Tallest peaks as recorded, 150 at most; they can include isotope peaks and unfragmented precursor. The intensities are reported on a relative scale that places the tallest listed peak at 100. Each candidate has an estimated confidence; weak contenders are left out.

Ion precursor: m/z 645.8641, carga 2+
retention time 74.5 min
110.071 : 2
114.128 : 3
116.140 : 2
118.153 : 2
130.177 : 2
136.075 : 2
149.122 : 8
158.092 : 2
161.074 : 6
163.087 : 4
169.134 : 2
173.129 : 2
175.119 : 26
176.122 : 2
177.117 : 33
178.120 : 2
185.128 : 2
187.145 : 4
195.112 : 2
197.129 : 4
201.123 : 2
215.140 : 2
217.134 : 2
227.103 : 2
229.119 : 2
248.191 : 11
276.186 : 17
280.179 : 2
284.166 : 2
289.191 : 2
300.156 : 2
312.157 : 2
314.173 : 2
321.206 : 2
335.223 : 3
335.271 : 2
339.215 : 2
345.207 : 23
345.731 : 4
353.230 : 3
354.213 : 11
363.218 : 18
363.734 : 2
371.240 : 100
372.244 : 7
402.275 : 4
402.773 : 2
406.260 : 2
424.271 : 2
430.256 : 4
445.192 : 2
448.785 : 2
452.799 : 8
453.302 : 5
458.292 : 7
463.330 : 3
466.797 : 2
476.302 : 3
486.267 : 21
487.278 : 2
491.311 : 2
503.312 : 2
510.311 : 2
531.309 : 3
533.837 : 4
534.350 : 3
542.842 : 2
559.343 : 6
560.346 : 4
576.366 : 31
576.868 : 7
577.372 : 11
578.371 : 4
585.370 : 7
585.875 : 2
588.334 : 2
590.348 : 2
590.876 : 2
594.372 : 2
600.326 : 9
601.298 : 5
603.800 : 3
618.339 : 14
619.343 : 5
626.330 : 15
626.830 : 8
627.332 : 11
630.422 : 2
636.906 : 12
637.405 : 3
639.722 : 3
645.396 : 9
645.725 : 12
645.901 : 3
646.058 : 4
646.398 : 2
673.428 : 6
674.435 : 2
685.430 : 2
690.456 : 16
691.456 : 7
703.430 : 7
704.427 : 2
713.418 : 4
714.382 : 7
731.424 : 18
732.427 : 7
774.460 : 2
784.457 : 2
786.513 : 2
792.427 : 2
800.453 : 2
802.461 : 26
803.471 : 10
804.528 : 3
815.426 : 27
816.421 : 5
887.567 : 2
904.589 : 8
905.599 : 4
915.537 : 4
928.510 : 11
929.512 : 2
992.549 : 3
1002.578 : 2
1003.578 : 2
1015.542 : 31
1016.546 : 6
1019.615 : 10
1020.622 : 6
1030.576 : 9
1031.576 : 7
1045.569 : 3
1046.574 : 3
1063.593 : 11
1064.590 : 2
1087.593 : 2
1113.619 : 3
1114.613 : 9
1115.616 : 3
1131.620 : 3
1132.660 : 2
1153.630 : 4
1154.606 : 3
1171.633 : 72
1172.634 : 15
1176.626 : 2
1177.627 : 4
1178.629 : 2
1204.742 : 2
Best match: (me2+4)-SGVSITIDDPVR - 0.90
Modified residues: a deuterated dimethyl label on the N-terminus; Molecular formula: C55H91[2H]4N15O20; Monoisotopic mass: 1289.7129 Da; Precursor error: +0.6 ppm; Cleavages seen: 10 of 11; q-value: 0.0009; Protein match: Apoptotic chromatin condensation inducer in the nucleus (Acin1, Q9JIX8); Organism: Mus musculus; Order not shown by the fragments: P10-V11
Peak assignments: 149.122 (a2) | 158.092 (y1-NH3) | 169.134 (int PV-CO) | 173.129 (int SI-CO) | 175.119 (y1) | 176.122 (y1 iso1) | 177.117 (b2) | 178.120 (b2 iso1) | 187.145 (int IT-CO) | 197.129 (int PV) | 201.123 (int SI) | 215.140 (int IT) | 229.119 (int ID) | 248.191 (a3) | 276.186 (b3) | 312.157 (int DPV) | 335.223 (a4) | 345.207 (b4-H2O) | 353.230 (y3-H2O) | 354.213 (y3-NH3) | 363.218 (b4) | 371.240 (y3) | 372.244 (y3 iso1) | 445.192 (int TIDD) | 458.292 (b5-H2O) | 476.302 (b5) | 486.267 (y4) | 559.343 (b6-H2O) | 560.346 (b6-H2O iso1) | 601.298 (y5) | 714.382 (y6) | 815.426 (y7) | 928.510 (y8) | 929.512 (y8 iso1) | 1015.542 (y9) | 1016.546 (y9 iso1) | 1114.613 (y10) | 1115.616 (y10 iso1) | 1153.630 (y11-H2O) | 1154.606 (y11-NH3) | 1171.633 (y11) | 1172.634 (y11 iso1)

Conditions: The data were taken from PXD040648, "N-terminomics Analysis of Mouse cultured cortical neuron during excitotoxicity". Sample: Mus musculus. Recorded for this sample: strain: C57BL/6; material: primary cortical neurons (embryonic, 7 days in vitro); medium: neurobasal medium with B27; extract: N-terminal peptide enrichment (TAILS); fraction: fraction 1. The sample was digested using trypsin. The measurements used LTQ Orbitrap as the mass spectrometer and HCD for fragmentation.